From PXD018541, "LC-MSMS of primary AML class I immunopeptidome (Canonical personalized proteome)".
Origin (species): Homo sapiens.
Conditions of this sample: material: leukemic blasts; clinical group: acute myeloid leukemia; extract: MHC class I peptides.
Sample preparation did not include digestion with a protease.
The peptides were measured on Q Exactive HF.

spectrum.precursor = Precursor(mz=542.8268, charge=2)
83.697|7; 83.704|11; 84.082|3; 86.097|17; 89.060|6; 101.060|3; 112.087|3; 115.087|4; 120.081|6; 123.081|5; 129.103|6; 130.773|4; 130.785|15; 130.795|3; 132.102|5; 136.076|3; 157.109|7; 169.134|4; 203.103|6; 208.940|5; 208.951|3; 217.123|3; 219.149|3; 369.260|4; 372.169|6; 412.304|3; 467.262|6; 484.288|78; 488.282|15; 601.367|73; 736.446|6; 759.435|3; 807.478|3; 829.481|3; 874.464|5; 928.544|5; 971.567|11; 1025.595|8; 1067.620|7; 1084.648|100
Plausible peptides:
1) RVIDLRAEL [0.99]
Chemical formula: C47H85N15O14
Calculated monoisotopic mass: 1083.6400 Da
Error: -0.9 ppm
Matched intensity: 68%
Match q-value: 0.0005
Order not fixed by the main ion series: R6-E8
Peak labels:
132.10  y1
488.28  y4
601.37  y5
829.48  y7
928.54  y8
369.26  b3
484.29  b4
467.26  b4-NH3
736.45  b6-NH3
807.48  b7-NH3
1084.65  p
86.10  L/I immonium
112.09  R-NH3 immonium